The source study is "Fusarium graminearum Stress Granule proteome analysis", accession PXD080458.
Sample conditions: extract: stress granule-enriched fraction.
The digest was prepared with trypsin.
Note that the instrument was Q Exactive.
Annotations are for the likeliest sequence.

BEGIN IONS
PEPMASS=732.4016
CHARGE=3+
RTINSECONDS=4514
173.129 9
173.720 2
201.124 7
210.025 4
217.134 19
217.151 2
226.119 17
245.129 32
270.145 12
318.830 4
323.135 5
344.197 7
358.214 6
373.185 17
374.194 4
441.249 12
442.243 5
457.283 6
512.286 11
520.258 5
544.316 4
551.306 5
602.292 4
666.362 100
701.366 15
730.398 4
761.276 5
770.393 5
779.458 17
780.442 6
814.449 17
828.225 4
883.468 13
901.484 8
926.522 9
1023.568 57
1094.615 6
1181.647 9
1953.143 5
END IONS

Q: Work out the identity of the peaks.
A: 666.36 (y5); 1023.57 (y8); 245.13 (int. PF); 217.13 (int. PF-CO); 226.12 (int. PQ); 814.45 (b7); 779.46 (y6); 701.37 (b6); 883.47 (b8-H2O); 441.25 (y3); 512.29 (y8++); 926.52 (y7); 1181.65 (y10); 173.13 (int. LS-CO); 901.48 (b8); 344.20 (int. PFV); 201.12 (int. LS); 457.28 (int. PFVL); 358.21 (int. PFI); 1094.62 (y9); 520.26 (int. PQFF); 551.31 (b10++); 442.24 (b8-H2O++); 544.32 (int. PFVLS); 602.29 (b5); 730.40 (int. PFIPQF)

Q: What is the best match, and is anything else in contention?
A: DNKPFVLSLSAPFIPQFFK
Estimated confidence: confident, 99%

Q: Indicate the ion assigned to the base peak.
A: m/z 666.362 represents y5, namely the last 5 residues (PQFFK), charge 1+.

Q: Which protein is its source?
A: adenosine kinase (FUG_LOCUS245057, A0A4U9ETQ3, Gibberella zeae), residues 267 to 285.

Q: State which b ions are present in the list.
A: b5, b6, b7, b8 and b10.